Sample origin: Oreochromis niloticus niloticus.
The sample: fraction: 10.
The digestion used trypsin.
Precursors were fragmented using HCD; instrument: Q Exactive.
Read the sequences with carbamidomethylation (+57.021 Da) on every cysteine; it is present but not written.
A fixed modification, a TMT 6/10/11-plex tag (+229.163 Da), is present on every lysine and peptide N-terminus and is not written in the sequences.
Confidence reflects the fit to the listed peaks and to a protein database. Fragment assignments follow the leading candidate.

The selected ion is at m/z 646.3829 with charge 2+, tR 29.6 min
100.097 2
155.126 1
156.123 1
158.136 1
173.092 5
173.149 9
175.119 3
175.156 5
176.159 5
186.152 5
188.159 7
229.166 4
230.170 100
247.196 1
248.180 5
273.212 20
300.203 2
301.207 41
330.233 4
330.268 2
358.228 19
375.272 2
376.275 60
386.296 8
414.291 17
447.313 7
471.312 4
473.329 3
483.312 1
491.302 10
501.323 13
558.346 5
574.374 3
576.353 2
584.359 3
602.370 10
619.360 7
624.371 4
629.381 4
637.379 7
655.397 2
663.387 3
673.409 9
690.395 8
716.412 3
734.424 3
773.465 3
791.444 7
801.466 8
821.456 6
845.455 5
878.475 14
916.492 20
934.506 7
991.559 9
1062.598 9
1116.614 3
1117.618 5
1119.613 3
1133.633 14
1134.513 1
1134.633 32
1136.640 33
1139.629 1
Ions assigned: [(230.170, "whole tag"), (376.275, "y1"), (301.207, "b1"), (916.492, "b7"), (273.212, "a1"), (414.291, "b2"), (878.475, "y6"), (501.323, "b3"), (602.370, "b4"), (491.302, "y2"), (991.559, "y7"), (673.409, "b5"), (386.296, "a2"), (801.466, "b6"), (690.395, "y4"), (637.379, "precursor-H2O++"), (619.360, "y3"), (791.444, "y5"), (173.092, "int. TA"), (473.329, "a3"), (584.359, "b4-H2O"), (773.465, "a6"), (574.374, "a4"), (655.397, "b5-H2O"), (483.312, "b3-H2O")]
Interpretation: ALSTAQDK (confident, 99%)
Monoisotopic mass: 1290.7549 Da
Intensity explained: 63%
Backbone bonds with an ion: 7 of 7
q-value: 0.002
Protein match: PYD and CARD domain containing (pycard, I3J1M6)
Residues: 156-163
Organism: Oreochromis niloticus
Precursor neutral mass: 1290.751 Da